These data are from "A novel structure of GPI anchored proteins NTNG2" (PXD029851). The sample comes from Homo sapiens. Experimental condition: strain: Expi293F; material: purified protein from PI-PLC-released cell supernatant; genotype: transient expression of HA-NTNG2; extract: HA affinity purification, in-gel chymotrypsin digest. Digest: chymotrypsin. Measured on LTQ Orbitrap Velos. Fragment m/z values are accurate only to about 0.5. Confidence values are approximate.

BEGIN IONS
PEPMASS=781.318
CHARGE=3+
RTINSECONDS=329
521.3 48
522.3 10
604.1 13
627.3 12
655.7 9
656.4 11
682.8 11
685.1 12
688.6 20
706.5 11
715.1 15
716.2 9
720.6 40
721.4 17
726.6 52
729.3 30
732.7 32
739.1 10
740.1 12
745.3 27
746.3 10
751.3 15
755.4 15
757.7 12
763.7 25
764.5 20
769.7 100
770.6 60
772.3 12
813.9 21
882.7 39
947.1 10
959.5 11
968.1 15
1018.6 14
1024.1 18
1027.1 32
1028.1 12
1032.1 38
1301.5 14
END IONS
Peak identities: 521.3 y8++; 627.3 y10++; 655.7 y11++; 685.1 y17+++; 688.6 b17+++; 706.5 y12++; 726.6 b18+++; 813.9 y14++; 882.7 y15++; 947.1 y16++; 968.1 b16++; 1027.1 y17++; 1032.1 b17++; 1301.5 b11+
Top candidate: C[+57.0215]EC[+57.0215]EHNTTGPDC[+57.0215]GKC[+57.0215]KKNF - 99%
Elemental formula: C92H144N30O34S4; Calculated mass: 2340.9344 Da; Bond coverage: 11 of 18; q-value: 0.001; Protein match: Netrin-G2 (NTNG2, Q96CW9); Position in protein: 305-323; Measured neutral mass: 2340.932 Da; Cleavage: one end was not made by the enzyme